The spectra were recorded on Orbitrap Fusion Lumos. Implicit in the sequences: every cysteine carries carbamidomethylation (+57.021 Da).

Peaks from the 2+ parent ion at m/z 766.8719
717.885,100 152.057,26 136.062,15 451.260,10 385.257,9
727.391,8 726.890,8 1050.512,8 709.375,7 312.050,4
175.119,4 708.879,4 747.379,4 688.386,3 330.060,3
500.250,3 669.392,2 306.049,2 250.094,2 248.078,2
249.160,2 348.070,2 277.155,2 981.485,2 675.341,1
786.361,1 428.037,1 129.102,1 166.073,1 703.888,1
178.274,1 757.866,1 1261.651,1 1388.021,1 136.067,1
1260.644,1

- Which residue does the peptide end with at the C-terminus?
  Arginine, symbol R.

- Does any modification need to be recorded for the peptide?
  The answer is yes: phosphorylation on S10.

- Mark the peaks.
  y1 175.119, y3 385.257, y6 786.361, y8++ 500.250, b2 277.155, b7 747.379, b9 981.485, y6-H3PO4 688.386, y8-H3PO4++ 451.260, b10-H3PO4 1050.512, b12-H3PO4 1260.644, a2 249.160, p-H3PO4++ 717.885, p-H2O++ 757.866, b12-H3PO4 isotope 1261.651

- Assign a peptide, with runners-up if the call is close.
  1) LYAADGRPHS[Phospho]PLR	99%

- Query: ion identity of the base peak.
  The signal at m/z 717.885 corresponds to p-H3PO4++, namely the whole peptide after loss of phosphoric acid.

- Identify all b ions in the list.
  b2, b7 and b9.

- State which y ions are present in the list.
  y1, y3, y6 and y8.